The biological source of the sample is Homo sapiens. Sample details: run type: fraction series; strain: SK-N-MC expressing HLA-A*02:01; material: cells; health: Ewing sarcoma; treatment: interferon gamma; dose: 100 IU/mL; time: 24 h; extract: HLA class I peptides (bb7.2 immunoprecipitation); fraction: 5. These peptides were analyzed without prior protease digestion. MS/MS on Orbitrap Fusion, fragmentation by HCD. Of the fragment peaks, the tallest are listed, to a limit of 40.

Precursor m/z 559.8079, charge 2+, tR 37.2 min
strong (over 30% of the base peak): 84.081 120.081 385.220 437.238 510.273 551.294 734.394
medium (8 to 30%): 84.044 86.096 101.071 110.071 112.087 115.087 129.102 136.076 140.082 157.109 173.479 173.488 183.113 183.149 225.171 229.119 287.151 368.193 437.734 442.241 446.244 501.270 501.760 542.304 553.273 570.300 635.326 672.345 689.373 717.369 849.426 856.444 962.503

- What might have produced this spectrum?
  RLDGQFRQV
Confidence: very strong
Not ruled out: none found

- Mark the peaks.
  734.394 → y(6)
385.220 → b(3)
551.294 → parent-17^2
120.081 → imm. F
437.238 → b(7)^2
86.096 → imm. L/I
570.300 → b(5)
717.369 → b(6)
112.087 → imm. R-17
84.044 → imm. Q-17
689.373 → a(6)
368.193 → b(3)-17
229.119 → y(2)-17
542.304 → a(5)
849.426 → y(7)
501.270 → b(8)^2
553.273 → b(5)-17
101.071 → imm. Q
962.503 → y(8)
856.444 → b(7)-17
442.241 → b(4)